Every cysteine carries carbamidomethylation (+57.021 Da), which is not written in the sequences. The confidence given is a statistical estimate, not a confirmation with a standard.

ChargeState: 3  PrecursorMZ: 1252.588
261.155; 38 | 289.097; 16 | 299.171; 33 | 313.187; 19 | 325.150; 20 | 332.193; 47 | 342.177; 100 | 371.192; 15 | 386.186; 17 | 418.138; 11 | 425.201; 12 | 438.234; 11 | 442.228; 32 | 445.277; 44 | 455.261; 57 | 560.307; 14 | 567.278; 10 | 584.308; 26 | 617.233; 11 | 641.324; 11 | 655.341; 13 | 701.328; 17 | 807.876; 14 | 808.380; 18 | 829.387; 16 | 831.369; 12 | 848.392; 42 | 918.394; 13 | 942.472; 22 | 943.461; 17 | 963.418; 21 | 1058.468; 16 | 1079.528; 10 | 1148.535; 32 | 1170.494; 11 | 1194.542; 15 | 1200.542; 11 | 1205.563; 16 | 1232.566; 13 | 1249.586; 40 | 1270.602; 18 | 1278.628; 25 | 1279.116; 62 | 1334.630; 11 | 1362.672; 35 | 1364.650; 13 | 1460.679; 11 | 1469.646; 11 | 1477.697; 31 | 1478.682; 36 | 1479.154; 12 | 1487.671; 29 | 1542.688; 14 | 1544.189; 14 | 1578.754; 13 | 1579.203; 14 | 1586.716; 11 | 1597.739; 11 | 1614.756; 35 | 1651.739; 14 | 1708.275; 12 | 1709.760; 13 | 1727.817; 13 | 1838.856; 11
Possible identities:
  [+43.0058]-VAQLEAQCQEPCKDTVQIHDITGKDCQDIANK (very high, 99%)
PTMs: carbamylation on the N-terminus
Formula: C153H251N47O57S3
Monoisotopic mass: 3754.7349 Da
Bond coverage: 17 of 31
Protein: Fibrinogen gamma chain (FGG, P02679)
Position in protein: 154-185
Order not shown by the fragments: V1-Q3, Q7-E10, P11-Q17, G23-K24, C26-Q27, N31-K32
Fragment ions:
261.155; 38 = y2 | 289.097; 16 = internal QC | 299.171; 33 = internal IAN | 313.187; 19 = internal AQL | 325.150; 20 = b3-NH3 | 332.193; 47 = y3 | 342.177; 100 = b3 | 371.192; 15 = internal QLE | 386.186; 17 = internal PCK | 418.138; 11 = internal CQE | 425.201; 12 = ? | 438.234; 11 = b4-NH3 | 442.228; 32 = internal AQLE | 445.277; 44 = y4 | 455.261; 57 = b4 | 560.307; 14 = y5 | 567.278; 10 = b5-NH3 | 584.308; 26 = b5 | 617.233; 11 = ? | 641.324; 11 = ? | 655.341; 13 = b6 | 701.328; 17 = internal PCKDTV | 807.876; 14 = y14++ | 808.380; 18 = y14++ isotope | 829.387; 16 = ? | 831.369; 12 = y7-NH3 | 848.392; 42 = y7 | 918.394; 13 = ? | 942.472; 22 = ? | 943.461; 17 = ? | 963.418; 21 = y8 | 1058.468; 16 = ? | 1079.528; 10 = ? | 1148.535; 32 = y10 | 1170.494; 11 = ? | 1194.542; 15 = ? | 1200.542; 11 = b10 | 1205.563; 16 = ? | 1232.566; 13 = y11-NH3 | 1249.586; 40 = y11 | 1270.602; 18 = ? | 1278.628; 25 = y22++ | 1279.116; 62 = ? | 1334.630; 11 = y23-NH3++ | 1362.672; 35 = y12 | 1364.650; 13 = ? | 1460.679; 11 = y13-NH3 | 1469.646; 11 = ? | 1477.697; 31 = y13 | 1478.682; 36 = y25-NH3++ | 1479.154; 12 = ? | 1487.671; 29 = ? | 1542.688; 14 = y26-NH3++ | 1544.189; 14 = ? | 1578.754; 13 = ? | 1579.203; 14 = ? | 1586.716; 11 = y27++ | 1597.739; 11 = y14-NH3 | 1614.756; 35 = y14 | 1651.739; 14 = ? | 1708.275; 12 = ? | 1709.760; 13 = ? | 1727.817; 13 = y15 | 1838.856; 11 = y16-NH3

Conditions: The sample under study is from Homo sapiens. Sample details: material: lung tissue; clinical group: lung squamous cell carcinoma tumor; method: label-free LC-MS/MS, Q Exactive, basic reversed-phase fractionation; fraction: bRPLC fraction 11. The sample was digested using trypsin. Ion dissociation was performed by HCD.